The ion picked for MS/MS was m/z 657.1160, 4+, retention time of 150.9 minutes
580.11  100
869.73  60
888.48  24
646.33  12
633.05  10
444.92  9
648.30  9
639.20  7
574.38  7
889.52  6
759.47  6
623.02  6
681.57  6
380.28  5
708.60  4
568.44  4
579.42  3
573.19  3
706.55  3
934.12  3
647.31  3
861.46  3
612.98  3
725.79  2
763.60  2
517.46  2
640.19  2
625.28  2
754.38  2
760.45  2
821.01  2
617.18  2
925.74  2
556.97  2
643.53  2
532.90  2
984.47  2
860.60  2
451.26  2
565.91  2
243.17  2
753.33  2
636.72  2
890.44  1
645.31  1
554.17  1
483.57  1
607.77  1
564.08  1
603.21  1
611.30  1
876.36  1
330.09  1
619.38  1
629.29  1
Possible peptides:
  [TMTpro]-VLELEPDNFEATNELRK[TMTpro] (99%)
Mods: a TMTpro tag on the N-terminus and a TMTpro tag on K17 | Chemical formula: C104[13C]14H191N25[15N]4O37 | Mass error: +1.6 ppm | Explained intensity: 73% | Backbone bonds with an ion: 8 of 16 | Protein's organism: Mus musculus | Neutral mass: 2624.435 Da | Order taken from the database: V1-L2, P6-D7, A11-K17
Peak assignments: 444.92 (b5++), 517.46 (b2), 568.44 (y7++), 580.11 (y12+++), 633.05 (y8++), 646.33 (b3), 647.31 (b3 isotope), 681.57 (b9++), 706.55 (y9++), 754.38 (y10-H2O++), 759.47 (b4), 760.45 (b4 isotope), 763.60 (y10++), 869.73 (y12++), 888.48 (b5), 889.52 (b5 isotope), 934.12 (y13++)

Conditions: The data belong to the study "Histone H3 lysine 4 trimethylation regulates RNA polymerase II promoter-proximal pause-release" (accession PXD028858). Material from Mus musculus was analysed. Conditions of this sample: strain: E14 embryonic stem cells, DPY30-mAID; material: cells; extract: immunoprecipitate; mixed conditions: vehicle (DMSO) 0 h and auxin 8 h; anti-RNA polymerase II and IgG control pull-downs. The proteins had been digested by trypsin. The measurements used Orbitrap Fusion Lumos as the mass spectrometer and CID for fragmentation. The fragment scans are low resolution (about ±0.5 m/z).